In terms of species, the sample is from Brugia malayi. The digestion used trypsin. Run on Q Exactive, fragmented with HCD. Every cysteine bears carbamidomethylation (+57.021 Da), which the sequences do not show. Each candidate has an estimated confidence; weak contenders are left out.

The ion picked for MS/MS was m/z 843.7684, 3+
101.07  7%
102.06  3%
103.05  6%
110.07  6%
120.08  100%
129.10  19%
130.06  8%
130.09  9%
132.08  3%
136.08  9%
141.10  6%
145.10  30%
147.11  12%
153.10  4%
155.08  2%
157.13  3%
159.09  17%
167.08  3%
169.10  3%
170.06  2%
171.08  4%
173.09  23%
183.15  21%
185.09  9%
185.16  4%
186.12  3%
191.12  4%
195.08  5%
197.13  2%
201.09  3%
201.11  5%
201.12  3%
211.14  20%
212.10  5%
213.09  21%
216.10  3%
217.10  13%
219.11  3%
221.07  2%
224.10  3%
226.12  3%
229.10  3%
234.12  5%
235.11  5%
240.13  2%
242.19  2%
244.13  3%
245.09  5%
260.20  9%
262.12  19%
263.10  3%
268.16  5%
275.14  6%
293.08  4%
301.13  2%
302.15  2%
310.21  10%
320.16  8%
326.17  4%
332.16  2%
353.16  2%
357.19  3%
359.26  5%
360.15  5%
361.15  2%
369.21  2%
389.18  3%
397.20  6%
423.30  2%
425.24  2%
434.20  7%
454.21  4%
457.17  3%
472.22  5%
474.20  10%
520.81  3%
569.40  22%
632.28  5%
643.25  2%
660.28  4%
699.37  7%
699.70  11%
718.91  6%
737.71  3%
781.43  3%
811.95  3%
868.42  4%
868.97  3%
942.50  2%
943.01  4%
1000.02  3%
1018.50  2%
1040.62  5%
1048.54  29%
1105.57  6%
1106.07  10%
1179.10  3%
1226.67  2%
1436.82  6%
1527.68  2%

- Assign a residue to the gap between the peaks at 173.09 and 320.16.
  The residue mass of phenylalanine (F) is 147.07, which matches the gap of 147.07.

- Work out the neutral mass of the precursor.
  The expression (m/z − 1.00728) × 3 evaluates to 2528.283 Da.

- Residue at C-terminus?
  Lysine, symbol K.

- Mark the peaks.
  147.11 → y1
260.20 → y2
359.26 → y3
569.40 → y5
1040.62 → y9
520.81 → y9²⁺
1226.67 → y11
1436.82 → y13
718.91 → y13²⁺
811.95 → y14²⁺
868.97 → y15²⁺
942.50 → y16²⁺
1000.02 → y17²⁺
1048.54 → y18²⁺
1105.57 → y19²⁺
1179.10 → y20²⁺
173.09 → b2
320.16 → b3
434.20 → b4
129.10 → y1-H2O
130.09 → y1-NH3
242.19 → y2-H2O
155.08 → b2-H2O
302.15 → b3-H2O
145.10 → a2
183.15 → int PI-CO
185.09 → int PD-CO
191.12 → int AF-CO
201.11 → int PM-CO
211.14 → int PI
212.10 → int NP
213.09 → int PD
219.11 → int AF
229.10 → int PM
234.12 → int FN-CO
235.11 → int DF-CO
244.13 → int KD
262.12 → int FN
263.10 → int DF
268.16 → int PIG
301.13 → int NW
310.21 → int PLV
326.17 → int DPL
357.19 → int PMK
360.15 → int PDF
397.20 → int PIGE
423.30 → int PLVL
425.24 → int DPLV
472.22 → int PMKD
474.20 → int FNPD
660.28 → int PDFNW
102.06 → immonium E
120.08 → immonium F
159.09 → immonium W
943.01 → y16²⁺ M+1
1106.07 → y19²⁺ M+1

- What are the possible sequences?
  TAFNPDFNWPIGEPMKDPLVLK
Confidence in the match: almost certain, 99%

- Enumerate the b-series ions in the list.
  b2, b3 and b4.

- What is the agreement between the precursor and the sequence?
  The deviation from the calculated m/z of 843.7664 is +2.4 ppm.